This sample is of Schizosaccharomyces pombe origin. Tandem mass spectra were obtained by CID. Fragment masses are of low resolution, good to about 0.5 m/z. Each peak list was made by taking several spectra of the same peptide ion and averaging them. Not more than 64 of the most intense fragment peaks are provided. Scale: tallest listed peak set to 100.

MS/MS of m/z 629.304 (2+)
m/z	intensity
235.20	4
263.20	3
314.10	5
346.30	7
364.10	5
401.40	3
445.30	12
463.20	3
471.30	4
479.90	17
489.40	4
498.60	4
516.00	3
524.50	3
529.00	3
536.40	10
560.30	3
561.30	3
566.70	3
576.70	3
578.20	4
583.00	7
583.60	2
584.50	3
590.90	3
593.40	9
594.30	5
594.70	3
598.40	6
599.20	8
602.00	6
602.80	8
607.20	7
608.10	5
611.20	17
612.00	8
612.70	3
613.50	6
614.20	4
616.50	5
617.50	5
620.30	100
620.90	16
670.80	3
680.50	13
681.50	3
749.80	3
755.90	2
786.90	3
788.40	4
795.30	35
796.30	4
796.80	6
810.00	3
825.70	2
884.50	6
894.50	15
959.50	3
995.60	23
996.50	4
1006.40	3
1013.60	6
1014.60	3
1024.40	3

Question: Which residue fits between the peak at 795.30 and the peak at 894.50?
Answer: Subtraction gives 99.20, which matches the residue mass of valine (V) (99.07).

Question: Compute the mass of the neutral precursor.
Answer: Using (m/z − 1.00728) × 2, the mass is 1256.593 Da.

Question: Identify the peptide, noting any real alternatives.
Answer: DFTVDPVSYSK
Confidence: 99%

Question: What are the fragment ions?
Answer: 620.30 precursor-H2O++; 795.30 y7; 995.60 y9; 894.50 y8; 680.50 y6; 445.30 b4-H2O; 346.30 b3-H2O; 364.10 b3; 235.20 a2; 578.20 b5; 796.30 y7 isotope; 263.20 b2; 1024.40 b9; 1006.40 b9-H2O; 463.20 b4; 681.50 y6 isotope; 560.30 b5-H2O

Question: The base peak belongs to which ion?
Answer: m/z 620.30 is precursor-H2O++: the whole peptide after loss of water.

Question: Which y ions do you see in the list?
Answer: y6, y7, y8 and y9.